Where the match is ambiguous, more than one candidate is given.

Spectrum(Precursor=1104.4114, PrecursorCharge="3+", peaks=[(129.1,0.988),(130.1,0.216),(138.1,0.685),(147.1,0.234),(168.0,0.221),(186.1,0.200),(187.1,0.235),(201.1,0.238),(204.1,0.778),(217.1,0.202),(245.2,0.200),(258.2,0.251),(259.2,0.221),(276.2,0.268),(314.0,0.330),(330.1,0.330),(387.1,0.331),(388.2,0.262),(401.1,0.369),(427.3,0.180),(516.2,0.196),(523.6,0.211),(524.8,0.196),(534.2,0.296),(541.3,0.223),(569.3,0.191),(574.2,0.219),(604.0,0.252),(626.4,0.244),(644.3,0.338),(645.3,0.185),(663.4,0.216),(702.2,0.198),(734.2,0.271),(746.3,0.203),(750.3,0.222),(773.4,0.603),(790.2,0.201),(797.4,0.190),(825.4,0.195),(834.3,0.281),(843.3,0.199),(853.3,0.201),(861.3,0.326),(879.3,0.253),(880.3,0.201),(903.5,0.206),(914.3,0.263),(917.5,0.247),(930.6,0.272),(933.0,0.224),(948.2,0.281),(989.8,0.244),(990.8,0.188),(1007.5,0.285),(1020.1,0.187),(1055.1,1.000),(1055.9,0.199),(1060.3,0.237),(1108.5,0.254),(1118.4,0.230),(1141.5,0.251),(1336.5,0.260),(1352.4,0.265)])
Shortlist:
- DES(ph)EDTKEEEEGGEGEEEDTKESEEEEK: likely
- DESEDT(ph)KEEEEGGEGEEEDTKESEEEEK: unlikely
Localization is not certain.
Protein: Neurofilament light polypeptide (Nefl, P08551)
Ion assignments under the best match: 129.1 = y1-H2O, 147.1 = y1, 217.1 = a2, 245.2 = b2, 258.2 = y2-H2O, 276.2 = y2, 314.0 = b3-H3PO4, 516.2 = y4-H2O, 534.2 = y4, 663.4 = y5, 750.3 = y6, 834.3 = y14++, 861.3 = y7-H2O, 879.3 = y7, 1007.5 = y8, 1055.9 = b27+++, 1108.5 = y9, 1352.4 = y11

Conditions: Sample origin: Mus musculus. Mass spectrometer used: Orbitrap Fusion Lumos. Expect fragment mass errors of up to 0.5 m/z.